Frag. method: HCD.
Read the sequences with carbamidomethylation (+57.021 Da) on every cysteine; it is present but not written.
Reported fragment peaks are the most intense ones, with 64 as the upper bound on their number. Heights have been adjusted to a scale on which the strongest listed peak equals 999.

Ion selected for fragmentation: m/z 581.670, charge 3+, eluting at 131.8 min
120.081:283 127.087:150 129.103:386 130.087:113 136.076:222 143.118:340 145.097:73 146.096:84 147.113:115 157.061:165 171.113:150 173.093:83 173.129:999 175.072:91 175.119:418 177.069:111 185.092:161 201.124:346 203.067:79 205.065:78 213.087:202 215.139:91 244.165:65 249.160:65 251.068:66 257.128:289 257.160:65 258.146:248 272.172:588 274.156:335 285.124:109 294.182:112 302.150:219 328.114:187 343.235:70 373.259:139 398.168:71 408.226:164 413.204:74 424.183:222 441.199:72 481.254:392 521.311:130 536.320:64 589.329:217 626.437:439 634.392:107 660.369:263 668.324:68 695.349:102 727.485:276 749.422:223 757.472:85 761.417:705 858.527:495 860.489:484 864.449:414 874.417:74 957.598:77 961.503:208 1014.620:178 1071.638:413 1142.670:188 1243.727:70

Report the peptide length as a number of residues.
The peptide has 17 residues.

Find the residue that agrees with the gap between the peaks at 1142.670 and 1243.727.
The gap amounts to 101.057; the matching residue is threonine (T) at residue mass 101.048.

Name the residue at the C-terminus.
Arginine, i.e. R.

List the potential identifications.
1) SLGIETAGGVMTPLIKR (0.99)

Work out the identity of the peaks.
y1 (175.12), y5 (626.44), y6 (727.49), y7 (858.53), y8 (957.60), y9 (1014.62), y10 (1071.64), y10 2+ (536.32), y11 (1142.67), y12 (1243.73), b2 (201.12), b3 (258.15), a2 (173.13)

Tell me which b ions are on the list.
b2 and b3.

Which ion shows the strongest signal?
The identity of the m/z 173.129 peak is a2: the first 2 residues (SL), charge 1+, minus CO.

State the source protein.
Heat shock-related 70 kDa protein 2 (HSPA2, P54652), residues 403 to 419.